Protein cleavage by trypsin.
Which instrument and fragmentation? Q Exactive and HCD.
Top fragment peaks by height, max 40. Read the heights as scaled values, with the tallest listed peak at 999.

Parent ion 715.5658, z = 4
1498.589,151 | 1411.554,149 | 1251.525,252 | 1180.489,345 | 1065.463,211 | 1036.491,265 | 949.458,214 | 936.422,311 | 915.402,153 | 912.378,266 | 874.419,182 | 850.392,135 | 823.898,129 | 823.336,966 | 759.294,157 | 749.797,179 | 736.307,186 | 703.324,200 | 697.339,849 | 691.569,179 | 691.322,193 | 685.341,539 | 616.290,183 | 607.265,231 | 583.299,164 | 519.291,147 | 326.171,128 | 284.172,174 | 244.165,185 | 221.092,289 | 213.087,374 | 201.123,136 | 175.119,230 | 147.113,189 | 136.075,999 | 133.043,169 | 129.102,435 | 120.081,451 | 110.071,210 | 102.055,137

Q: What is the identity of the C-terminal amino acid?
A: The residue is lysine (K).

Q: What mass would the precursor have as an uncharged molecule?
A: 2858.234 Da, calculated as (m/z − 1.00728) × 4.

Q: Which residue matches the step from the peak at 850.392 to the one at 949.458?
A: Gap of 99.066 observed, consistent with residue mass 99.068 for valine (V).

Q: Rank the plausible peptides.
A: YGISGEKDVSPDLSC[+57.0215]ADEISEC[+57.0215]YHK
ID confidence: near certain

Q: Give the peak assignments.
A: [(102.055, "Imm-E"), (110.071, "Imm-H"), (129.102, "y1-H2O"), (133.043, "Imm-C(cam)"), (136.075, "Imm-Y"), (147.113, "y1"), (201.123, "int IS"), (213.087, "int PD"), (221.092, "b2"), (284.172, "y2"), (326.171, "int PDL"), (607.265, "b6"), (736.307, "y5"), (749.797, "y12^2"), (823.336, "y6"), (850.392, "b8"), (912.378, "y15^2"), (936.422, "y7"), (949.458, "b9"), (1036.491, "b10"), (1065.463, "y8"), (1180.489, "y9"), (1251.525, "y10"), (1411.554, "y11"), (1498.589, "y12")]